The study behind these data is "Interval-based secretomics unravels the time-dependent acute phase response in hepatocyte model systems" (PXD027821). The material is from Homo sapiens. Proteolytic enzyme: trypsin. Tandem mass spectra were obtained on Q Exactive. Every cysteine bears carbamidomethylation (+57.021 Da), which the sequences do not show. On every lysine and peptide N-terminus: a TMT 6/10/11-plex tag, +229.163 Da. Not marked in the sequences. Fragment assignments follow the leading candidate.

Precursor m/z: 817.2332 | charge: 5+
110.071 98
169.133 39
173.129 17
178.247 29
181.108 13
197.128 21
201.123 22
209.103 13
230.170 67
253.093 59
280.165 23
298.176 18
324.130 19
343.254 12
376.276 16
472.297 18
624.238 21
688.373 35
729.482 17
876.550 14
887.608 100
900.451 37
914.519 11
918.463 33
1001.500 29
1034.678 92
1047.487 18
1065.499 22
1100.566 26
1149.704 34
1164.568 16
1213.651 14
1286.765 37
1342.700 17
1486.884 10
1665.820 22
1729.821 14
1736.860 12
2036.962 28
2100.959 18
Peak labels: y1 (376.276) | y4 (887.608) | y5 (1034.678) | y6 (1149.704) | y7 (1286.765) | y9 (1486.884) | b1 (343.254) | b2 (472.297) | b4 (688.373) | b6 (918.463) | b7 (1065.499) | b8 (1164.568) | b13 (1729.821) | b17 (2100.959) | b6-H2O (900.451) | b7-CH4SO (1001.500) | b7-H2O (1047.487) | b8-CH4SO (1100.566) | b9-CH4SO (1213.651) | b10-CH4SO (1342.700) | b13-CH4SO (1665.820) | b14-CH4SO (1736.860) | b17-CH4SO (2036.962) | VP-CO internal (169.133) | VT-CO internal (173.129) | AH-CO internal (181.108) | VP internal (197.128) | VT internal (201.123) | AH internal (209.103) | HD internal (253.093) | PVT-H2O internal (280.165) | PVT internal (298.176) | AHD internal (324.130) | H immonium (110.071) | tag ion (230.170)
Top hit: LESEETM[Oxidation]VLEAHDAQGDVPVTVTVHDFPGKK
Match confidence: 0.90
Formula: C171[13C]12H292N41[15N]3O58S
Calculated mass: 4081.1286 Da
From protein: Complement C3 (C3, P01024)
Position in protein: 36-66
Organism: Homo sapiens
Precursor neutral mass: 4081.130 Da
Stretches of unproven order: S3-E4, E5-T6, L9-D13, A14-D17, V18-V22, T23-V24, P28-K30